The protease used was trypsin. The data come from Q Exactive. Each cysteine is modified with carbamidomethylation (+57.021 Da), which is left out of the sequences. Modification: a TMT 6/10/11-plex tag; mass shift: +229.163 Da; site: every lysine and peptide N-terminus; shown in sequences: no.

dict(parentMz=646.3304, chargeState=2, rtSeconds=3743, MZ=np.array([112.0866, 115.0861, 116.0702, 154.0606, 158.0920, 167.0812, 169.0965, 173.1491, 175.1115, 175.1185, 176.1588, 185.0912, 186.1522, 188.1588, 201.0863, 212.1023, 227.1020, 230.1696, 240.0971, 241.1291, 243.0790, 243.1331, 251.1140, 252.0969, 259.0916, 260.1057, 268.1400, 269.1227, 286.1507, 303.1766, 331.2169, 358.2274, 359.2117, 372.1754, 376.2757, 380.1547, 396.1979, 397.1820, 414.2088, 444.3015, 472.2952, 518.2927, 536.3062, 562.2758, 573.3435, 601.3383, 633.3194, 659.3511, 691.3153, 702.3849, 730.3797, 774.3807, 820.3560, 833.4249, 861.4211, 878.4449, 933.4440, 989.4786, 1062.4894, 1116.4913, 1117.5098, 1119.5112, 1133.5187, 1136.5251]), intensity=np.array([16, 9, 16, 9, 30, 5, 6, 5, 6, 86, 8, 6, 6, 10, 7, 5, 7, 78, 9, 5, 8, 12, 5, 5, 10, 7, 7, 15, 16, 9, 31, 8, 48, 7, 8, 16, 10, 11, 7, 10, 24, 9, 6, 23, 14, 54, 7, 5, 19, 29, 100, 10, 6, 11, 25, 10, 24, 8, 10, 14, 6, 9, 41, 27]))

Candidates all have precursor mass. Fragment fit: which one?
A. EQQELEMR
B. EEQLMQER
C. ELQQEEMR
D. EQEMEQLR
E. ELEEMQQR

Answer: E
The b and y ion matches total 3 for A, 3 for B, 5 for C, 3 for D and 12 for E.

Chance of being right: 99%
Explained peaks: b4 730.3797, y1 175.1185, whole tag 230.1696, b3 601.3383, b1 359.2117, a1 331.2169, y1-NH3 158.0920, a4 702.3849, b5 861.4211, b2 472.2952, y7 933.4440, y4 562.2758, y5 691.3153, imm R-NH3 112.0866, y2-NH3 286.1507, a3 573.3435, LE internal 243.1331, a5 833.4249, a2 444.3015, EE internal 259.0916, y2 303.1766, b6 989.4786, LEE internal 372.1754, y3-NH3 414.2088, MQ internal 260.1057, y6 820.3560